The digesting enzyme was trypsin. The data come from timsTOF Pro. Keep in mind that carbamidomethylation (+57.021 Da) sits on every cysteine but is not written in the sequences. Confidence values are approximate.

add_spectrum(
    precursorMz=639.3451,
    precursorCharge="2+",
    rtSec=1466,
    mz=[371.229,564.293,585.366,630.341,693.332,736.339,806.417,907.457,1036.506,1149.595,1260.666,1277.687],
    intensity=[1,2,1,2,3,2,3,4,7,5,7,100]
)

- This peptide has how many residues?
  10 residues.

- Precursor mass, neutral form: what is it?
  That works out to 1276.676 Da: (m/z − 1.00728) × 2.

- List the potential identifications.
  {"KLETIENQFR": "99%"}

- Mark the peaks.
  371.229 (b3), 564.293 (y4), 585.366 (b5), 630.341 (precursor-H2O²⁺), 693.332 (y5), 806.417 (y6), 907.457 (y7), 1036.506 (y8), 1149.595 (y9), 1277.687 (precursor)

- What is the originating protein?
  Hypothetical lipoprotein (Fjoh_2993, A5FFK2), residues 35 to 44.